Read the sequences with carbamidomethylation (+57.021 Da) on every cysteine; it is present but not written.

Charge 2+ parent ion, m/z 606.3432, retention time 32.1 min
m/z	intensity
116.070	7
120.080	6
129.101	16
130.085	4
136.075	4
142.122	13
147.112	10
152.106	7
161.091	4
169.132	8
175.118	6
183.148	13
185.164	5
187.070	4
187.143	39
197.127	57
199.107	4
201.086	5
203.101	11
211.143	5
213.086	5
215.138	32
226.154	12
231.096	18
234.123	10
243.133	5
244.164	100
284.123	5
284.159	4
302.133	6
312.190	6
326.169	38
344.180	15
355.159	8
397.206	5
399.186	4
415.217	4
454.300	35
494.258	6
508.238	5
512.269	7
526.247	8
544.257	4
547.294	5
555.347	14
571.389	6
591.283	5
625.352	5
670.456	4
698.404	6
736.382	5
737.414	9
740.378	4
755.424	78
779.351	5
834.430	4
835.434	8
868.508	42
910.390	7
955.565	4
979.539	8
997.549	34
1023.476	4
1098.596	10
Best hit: LTELGE(+14.02)TPIPK
Certainty: probable
Modifications: methylation on E6
Chemical formula: C55H94N12O18
Calculated monoisotopic mass: 1210.6809 Da
Cleavages seen: 9 of 10
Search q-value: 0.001
Protein match: S-adenosylmethionine:tRNA ribosyltransferase-isomerase (queA, A5FMM5)
Species: Flavobacterium johnsoniae
Observed mass: 1210.672 Da
Order not fixed by the main ion series: P8-I9
Peak annotations: 147.112: y1; 244.164: y2; 454.300: y4; 555.347: y5; 698.404: y6; 755.424: y7; 868.508: y8; 997.549: y9; 1098.596: y10; 215.138: b2; 344.180: b3; 129.101: y1-H2O; 130.085: y1-NH3; 226.154: y2-H2O; 737.414: y7-H2O; 979.539: y9-H2O; 197.127: b2-H2O; 326.169: b3-H2O; 740.378: b7-H2O; 187.143: a2; 183.148: int PI-CO; 199.107: int TP; 201.086: int GE(+14.02); 203.101: int TE-CO; 211.143: int PI; 213.086: int TE-H2O; 231.096: int TE; 243.133: int EL; 284.123: int GE(+14.02)T-H2O; 302.133: int GE(+14.02)T; 312.190: int TPI; 399.186: int GE(+14.02)TP; 415.217: int LGE(+14.02)T

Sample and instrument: Sample species: Flavobacterium johnsoniae UW101. Sample conditions: strain: UW101; material: soluble fraction; extract: SDS-PAGE gel bands, trypsin digest. Digestion protease: trypsin. Acquisition was done on Orbitrap Fusion Lumos.